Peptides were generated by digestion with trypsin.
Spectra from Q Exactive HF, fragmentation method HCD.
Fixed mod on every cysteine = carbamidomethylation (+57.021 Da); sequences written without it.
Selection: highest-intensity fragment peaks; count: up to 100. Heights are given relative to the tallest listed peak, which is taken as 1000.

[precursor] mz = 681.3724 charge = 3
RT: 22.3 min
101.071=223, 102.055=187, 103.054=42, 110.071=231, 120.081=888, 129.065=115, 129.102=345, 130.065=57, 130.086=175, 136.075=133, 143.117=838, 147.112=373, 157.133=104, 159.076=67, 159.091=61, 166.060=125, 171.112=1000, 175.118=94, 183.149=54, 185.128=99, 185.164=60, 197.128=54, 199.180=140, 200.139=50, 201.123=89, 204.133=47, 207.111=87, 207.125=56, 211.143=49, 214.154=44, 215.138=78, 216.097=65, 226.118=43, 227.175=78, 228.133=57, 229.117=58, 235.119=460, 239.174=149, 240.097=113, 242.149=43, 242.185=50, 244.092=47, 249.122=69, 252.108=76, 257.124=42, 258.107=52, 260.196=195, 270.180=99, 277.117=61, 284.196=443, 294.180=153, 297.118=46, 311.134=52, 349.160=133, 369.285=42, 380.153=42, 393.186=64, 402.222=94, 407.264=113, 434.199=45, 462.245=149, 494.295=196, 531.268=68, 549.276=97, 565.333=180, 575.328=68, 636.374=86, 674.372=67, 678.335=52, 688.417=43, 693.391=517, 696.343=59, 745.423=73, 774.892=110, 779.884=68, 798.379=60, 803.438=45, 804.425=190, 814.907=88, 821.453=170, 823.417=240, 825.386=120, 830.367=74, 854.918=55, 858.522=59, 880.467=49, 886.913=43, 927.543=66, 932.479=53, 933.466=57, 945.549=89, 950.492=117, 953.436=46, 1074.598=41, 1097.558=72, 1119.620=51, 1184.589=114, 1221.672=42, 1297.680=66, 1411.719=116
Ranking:
#1 VALLPHNLSFEQGAASFLK, probability 0.99
Matched intensity: 79%
Peak labels: y1 = 147.112 | y2 = 260.196 | y3 = 407.264 | y3^2+ = 204.133 | y4 = 494.295 | y5 = 565.333 | y6 = 636.374 | y7 = 693.391 | y8 = 821.453 | y9 = 950.492 | y10 = 1097.558 | y11 = 1184.589 | y12 = 1297.680 | y13 = 1411.719 | y14^2+ = 774.892 | y15^2+ = 823.417 | b2 = 171.112 | b3 = 284.196 | b8 = 858.522 | b9 = 945.549 | y1-H2O = 129.102 | y1-NH3 = 130.086 | y2-H2O = 242.185 | y8-H2O = 803.438 | y8-NH3 = 804.425 | y8-H2O^2+ = 402.222 | y9-H2O = 932.479 | y9-NH3 = 933.466 | y15-NH3^2+ = 814.907 | b9-H2O = 927.543 | b10-H2O = 1074.598 | a2 = 143.117 | internal-GA = 129.065 | internal-AL-CO = 157.133 | internal-AS = 159.076 | internal-LP-CO = 183.149 | internal-AL = 185.128 | internal-LL-CO = 199.180 | internal-NL-CO = 200.139 | internal-LS = 201.123 | internal-PH-CO = 207.125 | internal-LP = 211.143 | internal-LL = 227.175 | internal-NL = 228.133 | internal-PH = 235.119 | internal-EQ-H2O = 240.097 | internal-FE-CO = 249.122 | internal-HN = 252.108 | internal-QGA = 257.124 | internal-EQ = 258.107 | internal-FE = 277.117 | internal-PHN = 349.160 | internal-LPHN = 462.245 | internal-PHNLS = 549.276 | internal-PHNLSF = 696.343 | imm. Q = 101.071 | imm. E = 102.055 | imm. H = 110.071 | imm. F = 120.081